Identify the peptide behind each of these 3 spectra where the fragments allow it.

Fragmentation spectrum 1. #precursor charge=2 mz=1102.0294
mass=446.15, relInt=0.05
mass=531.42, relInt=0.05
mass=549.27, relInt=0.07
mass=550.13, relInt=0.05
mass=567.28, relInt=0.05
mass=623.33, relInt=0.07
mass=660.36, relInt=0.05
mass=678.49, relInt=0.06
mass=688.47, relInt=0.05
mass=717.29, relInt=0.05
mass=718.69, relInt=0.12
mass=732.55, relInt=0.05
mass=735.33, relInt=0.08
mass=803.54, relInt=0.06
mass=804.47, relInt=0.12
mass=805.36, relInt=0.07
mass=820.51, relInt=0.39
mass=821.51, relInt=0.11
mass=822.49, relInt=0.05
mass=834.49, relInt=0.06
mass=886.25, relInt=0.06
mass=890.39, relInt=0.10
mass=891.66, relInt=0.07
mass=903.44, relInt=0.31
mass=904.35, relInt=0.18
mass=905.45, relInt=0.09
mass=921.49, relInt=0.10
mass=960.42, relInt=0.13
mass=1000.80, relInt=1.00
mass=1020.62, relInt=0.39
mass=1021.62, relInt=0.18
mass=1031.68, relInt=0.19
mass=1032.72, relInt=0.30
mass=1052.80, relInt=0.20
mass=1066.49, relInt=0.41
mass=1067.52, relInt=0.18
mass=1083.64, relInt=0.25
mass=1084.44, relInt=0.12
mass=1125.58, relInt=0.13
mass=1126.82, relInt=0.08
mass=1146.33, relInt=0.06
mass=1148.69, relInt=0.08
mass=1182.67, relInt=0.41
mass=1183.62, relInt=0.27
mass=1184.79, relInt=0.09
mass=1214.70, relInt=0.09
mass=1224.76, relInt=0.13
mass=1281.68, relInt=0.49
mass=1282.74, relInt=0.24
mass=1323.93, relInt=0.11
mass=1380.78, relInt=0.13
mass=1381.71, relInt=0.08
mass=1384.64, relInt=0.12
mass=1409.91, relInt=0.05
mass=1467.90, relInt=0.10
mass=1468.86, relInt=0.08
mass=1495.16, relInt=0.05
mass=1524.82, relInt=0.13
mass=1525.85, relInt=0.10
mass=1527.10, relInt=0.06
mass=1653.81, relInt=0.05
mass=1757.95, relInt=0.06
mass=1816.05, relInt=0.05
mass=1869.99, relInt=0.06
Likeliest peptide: N[+0.9840]AQFICTTFRTDMLQVADK
Confidence: long shot
Also possible: NAQ[+0.9840]FICTTFRTDMLQVADK (long shot)
Peak labels (best match):
y7	804.47
y9	1020.62
y11	1323.93
b6	678.49
b6-H2O	660.36
y7 iso1	805.36
y9 iso1	1021.62

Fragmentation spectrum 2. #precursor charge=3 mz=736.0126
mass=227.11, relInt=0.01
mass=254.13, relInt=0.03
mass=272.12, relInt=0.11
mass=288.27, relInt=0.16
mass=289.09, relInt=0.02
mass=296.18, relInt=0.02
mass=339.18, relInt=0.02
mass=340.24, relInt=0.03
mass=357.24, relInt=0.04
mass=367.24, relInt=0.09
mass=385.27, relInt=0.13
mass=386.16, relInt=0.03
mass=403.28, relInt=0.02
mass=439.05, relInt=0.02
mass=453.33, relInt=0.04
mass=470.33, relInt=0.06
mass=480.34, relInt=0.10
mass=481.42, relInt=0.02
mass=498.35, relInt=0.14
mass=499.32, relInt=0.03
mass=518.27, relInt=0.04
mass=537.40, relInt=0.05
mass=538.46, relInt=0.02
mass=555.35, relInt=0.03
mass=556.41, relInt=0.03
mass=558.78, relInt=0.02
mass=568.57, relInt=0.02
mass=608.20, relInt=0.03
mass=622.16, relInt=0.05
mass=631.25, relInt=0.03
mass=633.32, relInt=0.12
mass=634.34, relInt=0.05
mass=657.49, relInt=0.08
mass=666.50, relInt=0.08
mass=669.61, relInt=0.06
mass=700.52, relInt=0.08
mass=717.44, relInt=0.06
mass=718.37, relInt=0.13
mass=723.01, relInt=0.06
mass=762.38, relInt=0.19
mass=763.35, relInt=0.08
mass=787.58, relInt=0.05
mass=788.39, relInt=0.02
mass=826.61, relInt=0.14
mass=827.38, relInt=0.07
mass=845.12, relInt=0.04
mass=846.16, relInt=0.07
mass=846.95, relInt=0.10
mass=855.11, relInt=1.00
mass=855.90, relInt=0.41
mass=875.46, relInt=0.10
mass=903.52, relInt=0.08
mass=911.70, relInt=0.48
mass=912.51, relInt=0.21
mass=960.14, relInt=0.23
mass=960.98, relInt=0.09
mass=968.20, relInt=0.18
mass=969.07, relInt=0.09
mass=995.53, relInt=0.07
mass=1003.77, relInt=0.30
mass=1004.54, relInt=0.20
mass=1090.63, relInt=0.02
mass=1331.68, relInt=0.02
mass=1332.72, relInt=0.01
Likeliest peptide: SLALLGYNFDGSAIEDDDIR and a sodium ion in place of a proton (+21.982 Da), position not fixed by the fragments
Confidence: very likely
Peak labels:
y2	288.27
y3	403.28
y4	518.27
y5	633.32
y6	762.38
y7	875.46
y14++	826.61
y15++	855.11
y16++	911.70
y17++	968.20
y18++	1003.77
b3	272.12
b4	385.27
b5	498.35
b6	555.35
b7	718.37
b13	1331.68
b13++	666.50
b14++	723.01
b15++	787.58
b16++	845.12
b18++	960.14
b3-H2O	254.13
b4-H2O	367.24
b5-H2O	480.34
b7-H2O	700.52
b13-H2O++	657.49
a4	357.24
a5	470.33
b4 iso1	386.16
b5-H2O iso1	481.42
b5 iso1	499.32
y5 iso1	634.34
y6 iso1	763.35
b13 iso1	1332.72

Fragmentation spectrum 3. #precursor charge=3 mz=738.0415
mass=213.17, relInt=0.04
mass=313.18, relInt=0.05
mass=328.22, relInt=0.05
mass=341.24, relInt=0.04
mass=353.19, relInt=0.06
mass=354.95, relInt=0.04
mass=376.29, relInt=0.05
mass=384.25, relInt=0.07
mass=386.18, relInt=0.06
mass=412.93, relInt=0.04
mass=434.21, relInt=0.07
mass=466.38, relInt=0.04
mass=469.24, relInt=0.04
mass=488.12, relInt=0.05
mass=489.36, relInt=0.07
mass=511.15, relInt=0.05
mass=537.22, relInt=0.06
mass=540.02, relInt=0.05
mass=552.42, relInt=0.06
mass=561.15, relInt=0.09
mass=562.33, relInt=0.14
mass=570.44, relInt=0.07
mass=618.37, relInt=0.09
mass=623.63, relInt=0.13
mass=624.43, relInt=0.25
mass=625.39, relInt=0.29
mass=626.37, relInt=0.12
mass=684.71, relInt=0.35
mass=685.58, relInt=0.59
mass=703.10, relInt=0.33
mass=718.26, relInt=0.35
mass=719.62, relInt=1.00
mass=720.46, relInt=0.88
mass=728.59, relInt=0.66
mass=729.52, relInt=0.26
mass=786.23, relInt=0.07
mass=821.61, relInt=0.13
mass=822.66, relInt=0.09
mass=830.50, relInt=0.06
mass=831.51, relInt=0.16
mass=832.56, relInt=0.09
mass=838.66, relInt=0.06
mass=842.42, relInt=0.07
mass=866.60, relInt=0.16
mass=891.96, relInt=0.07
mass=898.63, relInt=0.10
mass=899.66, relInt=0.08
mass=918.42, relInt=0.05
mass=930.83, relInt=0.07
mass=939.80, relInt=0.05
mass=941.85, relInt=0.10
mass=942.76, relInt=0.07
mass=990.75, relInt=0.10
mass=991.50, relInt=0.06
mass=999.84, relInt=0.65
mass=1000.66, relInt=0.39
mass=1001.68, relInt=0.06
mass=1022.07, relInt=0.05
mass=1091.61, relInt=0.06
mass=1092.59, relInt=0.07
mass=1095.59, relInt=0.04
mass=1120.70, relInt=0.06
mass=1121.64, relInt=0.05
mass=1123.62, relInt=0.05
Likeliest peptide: unassigned

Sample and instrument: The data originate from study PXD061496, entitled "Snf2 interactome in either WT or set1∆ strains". The sample was obtained from Saccharomyces cerevisiae. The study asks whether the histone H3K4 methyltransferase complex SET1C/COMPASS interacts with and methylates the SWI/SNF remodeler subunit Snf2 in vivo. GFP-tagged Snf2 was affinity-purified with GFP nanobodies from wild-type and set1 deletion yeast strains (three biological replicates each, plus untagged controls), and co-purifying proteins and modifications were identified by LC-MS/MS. Experimental condition: material: Snf2-GFP affinity purification; extract: GFP nanobody pull-down, in-gel trypsin digest. Protein digestion was performed with trypsin. For these measurements the instrument was Orbitrap Fusion. Fragment tolerance: 0.5 m/z.